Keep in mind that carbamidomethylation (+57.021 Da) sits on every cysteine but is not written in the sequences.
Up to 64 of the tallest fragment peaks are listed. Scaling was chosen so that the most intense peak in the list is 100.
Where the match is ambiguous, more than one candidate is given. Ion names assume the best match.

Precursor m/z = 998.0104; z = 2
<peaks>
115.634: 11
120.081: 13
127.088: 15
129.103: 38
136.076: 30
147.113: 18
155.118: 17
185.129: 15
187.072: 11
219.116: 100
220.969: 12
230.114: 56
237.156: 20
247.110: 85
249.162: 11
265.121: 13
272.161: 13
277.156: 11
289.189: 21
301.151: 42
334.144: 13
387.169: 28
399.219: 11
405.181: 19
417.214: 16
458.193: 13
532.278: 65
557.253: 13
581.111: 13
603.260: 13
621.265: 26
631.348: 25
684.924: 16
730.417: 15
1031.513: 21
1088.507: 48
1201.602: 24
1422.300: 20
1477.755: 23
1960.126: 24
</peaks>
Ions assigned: a2 = 219.116 | b2 = 247.110 | y5 = 532.278 | y11 = 1088.507 | y1-H2O = 129.103 | imm. Y = 136.076 | b4-H2O = 387.169 | y6 = 631.348 | y12 = 1201.602 | y14 = 1477.755 | y3 = 289.189 | y10 = 1031.513 | b4 = 405.181 | y1 = 147.113 | b7-CH4SO = 730.417 | AL internal = 185.129 | y3-NH3 = 272.161 | b3 = 334.144 | GE internal = 187.072 | LY internal = 277.156 | LY-CO internal = 249.162
Proposed peptide: M(+15.99)VSALYLIGEEAAVNEAAK
Est. probability: 99%
Monoisotopic mass: 1994.0030 Da | Error: +1.6 ppm | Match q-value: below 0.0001 | Protein: Phosphate acetyltransferase (pta, A0A0B7GS72) | Protein positions: 40-58 | Neutral mass: 1994.006 Da | Order not fixed by the main ion series: M1-V2, Y6-L7, E10-A13, N15-E16

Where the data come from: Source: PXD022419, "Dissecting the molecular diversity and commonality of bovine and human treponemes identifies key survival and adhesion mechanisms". Sample conditions: material: cell pellet. Proteins were proteolysed with trypsin. Instrument = Q Exactive.